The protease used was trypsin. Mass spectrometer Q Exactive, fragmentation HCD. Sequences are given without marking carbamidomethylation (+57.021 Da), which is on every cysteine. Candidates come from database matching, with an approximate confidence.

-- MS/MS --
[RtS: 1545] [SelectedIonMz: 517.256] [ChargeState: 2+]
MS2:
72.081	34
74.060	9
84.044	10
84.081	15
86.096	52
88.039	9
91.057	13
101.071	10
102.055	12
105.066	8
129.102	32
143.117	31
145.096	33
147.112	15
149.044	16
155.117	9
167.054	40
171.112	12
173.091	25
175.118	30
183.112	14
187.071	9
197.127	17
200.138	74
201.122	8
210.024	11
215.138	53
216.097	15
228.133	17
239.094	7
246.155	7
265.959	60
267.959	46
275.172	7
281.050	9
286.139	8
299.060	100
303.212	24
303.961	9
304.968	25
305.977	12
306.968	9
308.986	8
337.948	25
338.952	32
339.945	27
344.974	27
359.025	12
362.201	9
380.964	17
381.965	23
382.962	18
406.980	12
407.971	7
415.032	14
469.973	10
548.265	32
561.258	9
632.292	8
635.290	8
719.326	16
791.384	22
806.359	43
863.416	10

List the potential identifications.
EISGVGESQK
Posterior probability: 0.98

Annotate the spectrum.
72.081 -> imm. V | 84.044 -> imm. E-H2O | 84.081 -> imm. K-NH3 | 86.096 -> imm. L/I | 101.071 -> imm. Q | 102.055 -> a1 | 129.102 -> y1-H2O | 147.112 -> y1 | 215.138 -> a2 | 275.172 -> y2 | 362.201 -> y3 | 548.265 -> y5 | 791.384 -> y8

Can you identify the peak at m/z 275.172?
Peak at m/z 275.172, assigned y2: the last 2 residues (QK), charge 1+.

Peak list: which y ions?
y1, y2, y3, y5 and y8.

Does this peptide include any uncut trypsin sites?
Zero.